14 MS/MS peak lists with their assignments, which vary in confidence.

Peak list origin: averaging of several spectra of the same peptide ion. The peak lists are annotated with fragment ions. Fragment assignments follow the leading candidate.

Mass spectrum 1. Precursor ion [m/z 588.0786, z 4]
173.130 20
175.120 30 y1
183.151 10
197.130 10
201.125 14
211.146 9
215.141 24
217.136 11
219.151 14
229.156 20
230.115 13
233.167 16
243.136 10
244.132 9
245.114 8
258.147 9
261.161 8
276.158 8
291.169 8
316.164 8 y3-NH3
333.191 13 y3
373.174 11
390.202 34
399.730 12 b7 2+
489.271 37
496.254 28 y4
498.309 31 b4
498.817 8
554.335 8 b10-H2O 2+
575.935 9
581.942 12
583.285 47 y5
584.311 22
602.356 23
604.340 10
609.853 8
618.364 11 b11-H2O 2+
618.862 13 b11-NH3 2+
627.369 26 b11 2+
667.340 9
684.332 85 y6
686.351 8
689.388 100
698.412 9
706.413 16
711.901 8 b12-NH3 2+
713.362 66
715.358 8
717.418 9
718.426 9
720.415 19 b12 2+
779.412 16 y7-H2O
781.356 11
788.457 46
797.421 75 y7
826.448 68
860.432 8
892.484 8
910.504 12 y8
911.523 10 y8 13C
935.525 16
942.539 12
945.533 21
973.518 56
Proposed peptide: RDIIKDGILTQWLLTSYSAR (99%)
Elemental formula: C106H173N29O31
Theoretical neutral mass: 2348.2852 Da
Intensity explained: 34%

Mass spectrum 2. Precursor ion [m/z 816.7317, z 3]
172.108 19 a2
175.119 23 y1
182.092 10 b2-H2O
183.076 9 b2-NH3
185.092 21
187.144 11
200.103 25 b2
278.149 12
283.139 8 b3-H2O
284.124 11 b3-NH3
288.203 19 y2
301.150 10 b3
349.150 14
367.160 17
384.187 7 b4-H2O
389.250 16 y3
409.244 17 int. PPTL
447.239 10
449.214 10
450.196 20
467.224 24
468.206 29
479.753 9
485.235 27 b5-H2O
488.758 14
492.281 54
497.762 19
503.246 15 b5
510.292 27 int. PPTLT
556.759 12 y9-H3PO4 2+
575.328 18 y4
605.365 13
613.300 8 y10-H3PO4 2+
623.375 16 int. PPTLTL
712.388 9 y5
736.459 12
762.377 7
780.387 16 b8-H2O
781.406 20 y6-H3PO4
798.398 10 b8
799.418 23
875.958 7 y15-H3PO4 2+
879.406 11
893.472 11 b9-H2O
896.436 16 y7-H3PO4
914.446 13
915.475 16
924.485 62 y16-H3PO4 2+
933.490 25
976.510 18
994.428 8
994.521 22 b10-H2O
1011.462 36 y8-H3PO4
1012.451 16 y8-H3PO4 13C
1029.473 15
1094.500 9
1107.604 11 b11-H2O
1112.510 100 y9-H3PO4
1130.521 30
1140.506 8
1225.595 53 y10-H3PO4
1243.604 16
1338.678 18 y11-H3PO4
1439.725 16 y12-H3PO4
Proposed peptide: QATTTPPTLTLITDDS(ph)HWTLR (55%) or QATTTPPTLTLIT(ph)DDSHWTLR (40%)

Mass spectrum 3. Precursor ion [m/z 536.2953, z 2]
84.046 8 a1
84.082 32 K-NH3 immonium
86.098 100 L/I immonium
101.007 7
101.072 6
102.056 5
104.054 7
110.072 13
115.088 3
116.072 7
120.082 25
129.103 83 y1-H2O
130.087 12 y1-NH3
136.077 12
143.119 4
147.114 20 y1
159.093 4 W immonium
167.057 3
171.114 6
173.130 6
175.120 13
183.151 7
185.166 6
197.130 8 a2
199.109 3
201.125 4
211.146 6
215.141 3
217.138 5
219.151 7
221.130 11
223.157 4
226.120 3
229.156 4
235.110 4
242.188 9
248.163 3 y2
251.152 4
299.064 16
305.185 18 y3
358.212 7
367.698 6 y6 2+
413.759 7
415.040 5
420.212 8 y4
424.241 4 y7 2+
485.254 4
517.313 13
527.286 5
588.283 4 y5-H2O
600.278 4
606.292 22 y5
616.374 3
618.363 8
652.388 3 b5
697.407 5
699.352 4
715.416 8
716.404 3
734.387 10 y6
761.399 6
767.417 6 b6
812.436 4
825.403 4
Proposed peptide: Q(pyro)LLKWDGTK (99%)
Elemental formula: C50H78N12O14
Theoretical neutral mass: 1070.5760 Da
Intensity explained: 54%

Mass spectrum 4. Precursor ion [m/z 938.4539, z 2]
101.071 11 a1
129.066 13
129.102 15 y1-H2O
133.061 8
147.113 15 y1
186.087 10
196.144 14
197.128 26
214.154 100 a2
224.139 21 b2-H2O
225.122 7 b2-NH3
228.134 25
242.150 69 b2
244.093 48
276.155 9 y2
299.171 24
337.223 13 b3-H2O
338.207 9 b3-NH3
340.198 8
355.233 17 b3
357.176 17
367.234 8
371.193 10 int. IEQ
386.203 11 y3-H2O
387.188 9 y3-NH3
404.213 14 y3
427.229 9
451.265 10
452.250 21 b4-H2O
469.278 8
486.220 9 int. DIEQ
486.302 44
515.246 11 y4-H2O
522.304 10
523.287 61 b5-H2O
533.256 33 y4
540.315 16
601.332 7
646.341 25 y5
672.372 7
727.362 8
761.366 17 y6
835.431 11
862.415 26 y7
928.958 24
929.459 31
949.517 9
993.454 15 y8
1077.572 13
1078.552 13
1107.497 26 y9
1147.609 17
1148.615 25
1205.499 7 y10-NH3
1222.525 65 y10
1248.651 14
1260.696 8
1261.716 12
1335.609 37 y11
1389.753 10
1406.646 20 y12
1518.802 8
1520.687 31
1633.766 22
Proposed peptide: QIIN(deam)AIDNMTDIEQEK (95%)
Elemental formula: C78H130N20O31S
Theoretical neutral mass: 1874.8932 Da
Intensity explained: 55%

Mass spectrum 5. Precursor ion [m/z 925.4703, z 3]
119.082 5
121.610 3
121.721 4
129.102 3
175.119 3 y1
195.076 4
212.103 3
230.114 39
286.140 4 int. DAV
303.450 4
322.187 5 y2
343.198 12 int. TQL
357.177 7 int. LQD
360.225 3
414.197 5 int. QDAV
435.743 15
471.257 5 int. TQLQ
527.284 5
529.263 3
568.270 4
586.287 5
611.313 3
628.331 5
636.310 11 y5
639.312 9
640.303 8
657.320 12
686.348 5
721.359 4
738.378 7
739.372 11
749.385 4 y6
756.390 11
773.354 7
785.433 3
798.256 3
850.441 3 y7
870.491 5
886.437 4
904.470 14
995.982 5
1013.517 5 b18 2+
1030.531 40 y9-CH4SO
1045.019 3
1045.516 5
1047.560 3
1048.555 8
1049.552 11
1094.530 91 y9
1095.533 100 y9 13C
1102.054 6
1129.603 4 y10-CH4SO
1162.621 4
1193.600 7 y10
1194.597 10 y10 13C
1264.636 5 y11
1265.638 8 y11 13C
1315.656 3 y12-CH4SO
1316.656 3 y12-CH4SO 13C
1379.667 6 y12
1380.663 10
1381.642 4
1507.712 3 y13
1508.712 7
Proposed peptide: Q(pyro)DILKMGRTQLQDAVPM(ox)TLGQEFR (90%)
Elemental formula: C119H196N34O38S2
Theoretical neutral mass: 2773.3891 Da
Intensity explained: 55%

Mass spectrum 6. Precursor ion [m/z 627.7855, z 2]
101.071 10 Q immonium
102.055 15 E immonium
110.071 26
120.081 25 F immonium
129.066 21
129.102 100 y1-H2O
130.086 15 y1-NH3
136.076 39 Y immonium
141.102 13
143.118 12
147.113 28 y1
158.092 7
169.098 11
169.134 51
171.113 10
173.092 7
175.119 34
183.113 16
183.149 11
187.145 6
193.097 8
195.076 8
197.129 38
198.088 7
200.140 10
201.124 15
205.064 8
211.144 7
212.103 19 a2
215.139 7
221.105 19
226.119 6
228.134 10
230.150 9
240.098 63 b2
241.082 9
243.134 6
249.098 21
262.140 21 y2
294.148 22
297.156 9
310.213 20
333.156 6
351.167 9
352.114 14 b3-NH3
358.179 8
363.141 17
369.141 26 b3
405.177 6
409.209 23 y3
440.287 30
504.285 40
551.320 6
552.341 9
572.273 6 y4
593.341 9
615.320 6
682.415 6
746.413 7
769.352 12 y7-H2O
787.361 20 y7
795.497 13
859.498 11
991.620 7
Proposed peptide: Q(pyro)QEVGTGYFDK (99%)
Elemental formula: C56H79N13O20
Theoretical neutral mass: 1253.5564 Da
Intensity explained: 40%

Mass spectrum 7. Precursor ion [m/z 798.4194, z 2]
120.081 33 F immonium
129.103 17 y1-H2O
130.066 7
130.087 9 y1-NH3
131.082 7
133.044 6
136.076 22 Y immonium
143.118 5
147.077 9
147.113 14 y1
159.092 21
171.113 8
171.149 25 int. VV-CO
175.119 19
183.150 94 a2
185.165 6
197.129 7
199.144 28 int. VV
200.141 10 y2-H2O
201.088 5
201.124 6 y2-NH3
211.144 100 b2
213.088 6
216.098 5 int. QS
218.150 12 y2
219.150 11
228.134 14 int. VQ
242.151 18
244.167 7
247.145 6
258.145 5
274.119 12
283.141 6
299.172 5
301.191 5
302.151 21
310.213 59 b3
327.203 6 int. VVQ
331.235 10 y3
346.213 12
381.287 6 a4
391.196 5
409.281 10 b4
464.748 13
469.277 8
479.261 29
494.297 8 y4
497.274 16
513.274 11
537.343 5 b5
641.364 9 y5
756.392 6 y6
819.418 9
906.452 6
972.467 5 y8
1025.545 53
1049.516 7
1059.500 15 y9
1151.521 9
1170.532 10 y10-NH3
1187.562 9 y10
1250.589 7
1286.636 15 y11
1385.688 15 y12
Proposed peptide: PIVVQSSEDFYLAK (99%)
Elemental formula: C74H114N16O23
Theoretical neutral mass: 1594.8243 Da
Intensity explained: 60%

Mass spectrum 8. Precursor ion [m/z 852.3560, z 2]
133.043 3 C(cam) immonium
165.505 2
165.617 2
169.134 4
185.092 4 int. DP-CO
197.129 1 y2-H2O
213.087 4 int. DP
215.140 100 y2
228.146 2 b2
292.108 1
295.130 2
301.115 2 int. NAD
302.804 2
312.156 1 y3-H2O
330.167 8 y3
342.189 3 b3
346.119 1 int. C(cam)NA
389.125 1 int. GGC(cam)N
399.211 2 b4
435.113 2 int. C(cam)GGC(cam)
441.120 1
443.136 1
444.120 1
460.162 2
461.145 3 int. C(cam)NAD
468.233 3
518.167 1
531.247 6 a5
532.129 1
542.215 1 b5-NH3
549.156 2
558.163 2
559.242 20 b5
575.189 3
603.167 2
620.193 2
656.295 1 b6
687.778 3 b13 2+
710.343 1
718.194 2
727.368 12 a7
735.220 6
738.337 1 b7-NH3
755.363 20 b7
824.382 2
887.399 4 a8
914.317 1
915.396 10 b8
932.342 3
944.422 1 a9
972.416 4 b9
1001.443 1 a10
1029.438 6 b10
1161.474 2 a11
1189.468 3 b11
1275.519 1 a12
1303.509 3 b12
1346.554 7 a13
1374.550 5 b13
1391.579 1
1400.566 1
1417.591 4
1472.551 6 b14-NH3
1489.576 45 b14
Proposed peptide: RANGC(cam)PVC(cam)GGC(cam)NADPV (99%)
Elemental formula: C65H106N24O24S3
Theoretical neutral mass: 1702.6974 Da
Intensity explained: 84%

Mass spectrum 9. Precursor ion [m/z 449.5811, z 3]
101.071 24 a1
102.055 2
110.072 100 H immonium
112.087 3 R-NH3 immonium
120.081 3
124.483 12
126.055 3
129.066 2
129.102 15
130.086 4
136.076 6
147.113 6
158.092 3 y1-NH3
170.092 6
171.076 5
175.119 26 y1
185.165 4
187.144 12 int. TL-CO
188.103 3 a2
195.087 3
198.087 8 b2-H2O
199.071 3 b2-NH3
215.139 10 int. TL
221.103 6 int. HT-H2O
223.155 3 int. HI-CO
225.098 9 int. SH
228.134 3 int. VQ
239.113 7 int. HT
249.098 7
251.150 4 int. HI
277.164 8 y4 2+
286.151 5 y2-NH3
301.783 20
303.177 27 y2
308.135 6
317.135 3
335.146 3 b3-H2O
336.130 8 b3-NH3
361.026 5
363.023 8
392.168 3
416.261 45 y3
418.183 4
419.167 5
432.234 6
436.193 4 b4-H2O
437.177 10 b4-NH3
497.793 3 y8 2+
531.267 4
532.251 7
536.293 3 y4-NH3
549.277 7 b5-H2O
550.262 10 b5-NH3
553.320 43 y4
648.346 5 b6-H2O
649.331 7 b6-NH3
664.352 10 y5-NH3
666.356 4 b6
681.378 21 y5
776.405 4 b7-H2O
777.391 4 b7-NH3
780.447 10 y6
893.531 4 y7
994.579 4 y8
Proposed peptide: QSHTLVQHIQR (99%)
Elemental formula: C57H95N21O17
Theoretical neutral mass: 1345.7215 Da
Intensity explained: 76%

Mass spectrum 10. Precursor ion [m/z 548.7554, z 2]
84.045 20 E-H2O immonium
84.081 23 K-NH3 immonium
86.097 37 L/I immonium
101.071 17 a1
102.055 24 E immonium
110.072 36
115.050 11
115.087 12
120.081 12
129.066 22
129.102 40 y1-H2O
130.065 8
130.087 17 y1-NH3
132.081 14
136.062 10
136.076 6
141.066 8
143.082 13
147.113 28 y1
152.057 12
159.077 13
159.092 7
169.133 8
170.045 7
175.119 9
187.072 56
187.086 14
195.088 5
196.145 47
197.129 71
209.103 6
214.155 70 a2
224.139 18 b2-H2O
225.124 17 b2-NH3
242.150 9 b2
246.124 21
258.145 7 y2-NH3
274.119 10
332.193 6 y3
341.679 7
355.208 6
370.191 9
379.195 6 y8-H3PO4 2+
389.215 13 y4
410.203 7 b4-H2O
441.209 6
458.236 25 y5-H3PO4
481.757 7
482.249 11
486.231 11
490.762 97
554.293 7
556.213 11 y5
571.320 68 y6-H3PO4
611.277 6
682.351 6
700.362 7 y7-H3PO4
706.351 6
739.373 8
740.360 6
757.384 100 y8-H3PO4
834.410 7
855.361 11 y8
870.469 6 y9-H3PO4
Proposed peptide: QIGELS(ph)GGQK (99%)
Elemental formula: C42H74N13O19P
Theoretical neutral mass: 1095.4962 Da
Intensity explained: 48%

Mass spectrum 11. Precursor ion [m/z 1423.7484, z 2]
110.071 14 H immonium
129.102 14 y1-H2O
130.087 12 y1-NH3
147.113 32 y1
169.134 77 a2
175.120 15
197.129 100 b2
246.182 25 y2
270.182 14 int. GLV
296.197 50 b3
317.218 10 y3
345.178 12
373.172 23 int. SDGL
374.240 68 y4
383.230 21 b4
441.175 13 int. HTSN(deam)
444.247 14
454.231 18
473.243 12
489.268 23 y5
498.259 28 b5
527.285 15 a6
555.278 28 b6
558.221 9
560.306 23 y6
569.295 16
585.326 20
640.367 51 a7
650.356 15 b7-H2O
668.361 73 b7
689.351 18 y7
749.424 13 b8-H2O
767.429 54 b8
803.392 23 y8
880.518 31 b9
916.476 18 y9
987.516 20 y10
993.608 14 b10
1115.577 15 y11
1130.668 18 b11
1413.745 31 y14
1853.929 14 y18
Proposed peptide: PVVSDGLVLIHTSN(deam)GQLQALNEADGAVK (99%)
Elemental formula: C123H204N34O43
Theoretical neutral mass: 2845.4822 Da
Intensity explained: 90%

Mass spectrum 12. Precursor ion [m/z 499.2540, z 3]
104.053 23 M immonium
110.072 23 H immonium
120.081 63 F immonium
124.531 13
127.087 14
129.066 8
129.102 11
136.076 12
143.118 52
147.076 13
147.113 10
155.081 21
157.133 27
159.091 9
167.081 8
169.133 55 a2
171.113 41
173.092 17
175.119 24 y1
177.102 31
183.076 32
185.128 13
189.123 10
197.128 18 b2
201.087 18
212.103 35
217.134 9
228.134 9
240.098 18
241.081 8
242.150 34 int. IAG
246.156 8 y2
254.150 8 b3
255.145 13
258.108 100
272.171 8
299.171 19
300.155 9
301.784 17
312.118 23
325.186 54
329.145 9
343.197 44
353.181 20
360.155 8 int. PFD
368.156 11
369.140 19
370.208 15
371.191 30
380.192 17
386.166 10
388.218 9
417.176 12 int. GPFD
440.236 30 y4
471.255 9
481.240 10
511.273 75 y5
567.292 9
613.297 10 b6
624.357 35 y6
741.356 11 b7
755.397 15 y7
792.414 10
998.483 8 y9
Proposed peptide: PVGPFDQMIAGHAR (99%)
Elemental formula: C66H102N20O18S
Theoretical neutral mass: 1494.7402 Da
Intensity explained: 34%

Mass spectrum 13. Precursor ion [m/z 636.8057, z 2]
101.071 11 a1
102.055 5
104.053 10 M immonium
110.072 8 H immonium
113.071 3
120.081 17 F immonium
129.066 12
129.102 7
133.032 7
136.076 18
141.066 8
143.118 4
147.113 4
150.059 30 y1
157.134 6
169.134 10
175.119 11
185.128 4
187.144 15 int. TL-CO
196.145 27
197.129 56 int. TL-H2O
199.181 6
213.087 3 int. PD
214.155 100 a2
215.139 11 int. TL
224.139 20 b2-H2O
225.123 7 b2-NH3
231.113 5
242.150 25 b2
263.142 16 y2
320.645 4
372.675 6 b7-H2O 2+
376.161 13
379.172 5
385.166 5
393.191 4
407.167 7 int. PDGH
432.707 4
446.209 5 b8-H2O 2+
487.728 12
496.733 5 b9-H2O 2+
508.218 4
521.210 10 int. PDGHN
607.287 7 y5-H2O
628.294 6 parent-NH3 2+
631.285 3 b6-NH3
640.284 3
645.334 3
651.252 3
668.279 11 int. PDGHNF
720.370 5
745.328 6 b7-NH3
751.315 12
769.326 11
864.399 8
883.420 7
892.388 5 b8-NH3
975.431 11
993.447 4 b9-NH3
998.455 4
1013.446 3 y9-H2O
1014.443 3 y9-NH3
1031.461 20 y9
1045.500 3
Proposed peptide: QLPDGHNFTLM (90%)
Elemental formula: C56H85N15O17S
Theoretical neutral mass: 1271.5969 Da
Intensity explained: 63%

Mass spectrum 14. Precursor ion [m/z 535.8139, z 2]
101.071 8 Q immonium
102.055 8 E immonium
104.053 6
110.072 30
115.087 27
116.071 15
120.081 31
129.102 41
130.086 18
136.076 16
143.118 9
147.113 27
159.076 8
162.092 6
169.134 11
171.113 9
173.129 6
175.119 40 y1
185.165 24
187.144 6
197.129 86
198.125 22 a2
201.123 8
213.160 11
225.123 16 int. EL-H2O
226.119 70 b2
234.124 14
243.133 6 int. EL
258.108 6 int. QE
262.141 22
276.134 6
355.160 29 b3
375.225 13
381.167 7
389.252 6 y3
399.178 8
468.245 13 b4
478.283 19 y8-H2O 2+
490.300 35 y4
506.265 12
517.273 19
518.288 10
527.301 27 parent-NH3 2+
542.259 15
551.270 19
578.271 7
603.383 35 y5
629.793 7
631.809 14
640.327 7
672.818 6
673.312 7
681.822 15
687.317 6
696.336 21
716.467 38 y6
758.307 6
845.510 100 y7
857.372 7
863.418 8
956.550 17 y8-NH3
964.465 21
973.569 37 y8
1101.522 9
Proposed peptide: PQELITTLR (99%)
Elemental formula: C47H83N13O15
Theoretical neutral mass: 1069.6132 Da
Intensity explained: 44%

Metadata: This sample is of Escherichia coli origin. Peptide fragmentation: HCD.